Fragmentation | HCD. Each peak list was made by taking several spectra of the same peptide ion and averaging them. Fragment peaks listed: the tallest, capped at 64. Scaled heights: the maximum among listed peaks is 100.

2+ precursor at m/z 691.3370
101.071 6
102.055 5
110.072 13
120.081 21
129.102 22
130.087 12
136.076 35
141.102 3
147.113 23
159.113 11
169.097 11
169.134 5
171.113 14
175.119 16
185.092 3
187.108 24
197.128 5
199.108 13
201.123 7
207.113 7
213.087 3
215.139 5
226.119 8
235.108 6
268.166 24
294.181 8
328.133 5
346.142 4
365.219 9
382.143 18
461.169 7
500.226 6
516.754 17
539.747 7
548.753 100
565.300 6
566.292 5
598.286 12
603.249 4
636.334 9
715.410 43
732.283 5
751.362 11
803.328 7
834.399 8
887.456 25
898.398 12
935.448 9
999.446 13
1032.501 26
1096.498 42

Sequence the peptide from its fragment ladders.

Precursor at m/z 691.3370 and 2+, hence neutral mass 1380.659 Da.

y fragments, read from the C-terminus, starting with one water and one proton (19.018):
y1 147.113: +128.095 = K
y2 294.181: +147.068 = F
y3 365.219: +71.038 = A
y5 565.300: +200.081 = a gap that may be A + E, or C + P (this step gives no order)
y6 636.334: +71.034 = A
y7 751.362: +115.028 = D
y8 898.398: +147.036 = M(+15.99)
y9 999.446: +101.048 = T
y10 1096.498: +97.052 = P
Interval from the last y ion to the full peptide (MH+): 285.17 = a gap, not read here

From these steps alone: {285.17}PTM[Oxidation]DA{200.081}AFK.

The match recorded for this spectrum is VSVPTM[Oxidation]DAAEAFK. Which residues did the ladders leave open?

- VSV: calculated 285.169, observed 285.17
- AE: calculated 200.080, observed 200.081
Its calculated mass is 1380.660 Da, and the precursor gives 1380.659.

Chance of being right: 99%
Peaks accounted for: 147.113 [y1 +K]; 294.181 [y2 +F]; 365.219 [y3 +A]; 565.300 [y5 +AE]; 636.334 [y6 +A]; 751.362 [y7 +D]; 898.398 [y8 +M[Oxidation]]; 999.446 [y9 +T]; 500.226 [y9^2+]; 1096.498 [y10 +P]; 548.753 [y10^2+]; 598.286 [y11^2+ +V]; 187.108 [b2 +VS]; 129.102 [y1-H2O]; 130.087 [y1-NH3]; 834.399 [y8-CH4SO]; 935.448 [y9-CH4SO]; 1032.501 [y10-CH4SO]; 516.754 [y10-CH4SO^2+]; 539.747 [y10-H2O^2+]; 566.292 [y11-CH4SO^2+]; 169.097 [b2-H2O]; 268.166 [b3-H2O]; 159.113 [a2]; 169.134 [VP-CO internal]; 171.113 [PT-CO internal]; 197.128 [VP internal]; 199.108 [PT internal]; 328.133 [PTM[Oxidation]-H2O internal]; 346.142 [PTM[Oxidation] internal]; 461.169 [PTM[Oxidation]D internal]; 603.249 [PTM[Oxidation]DAA internal]; 102.055 [imm(E)]; 120.081 [imm(F)]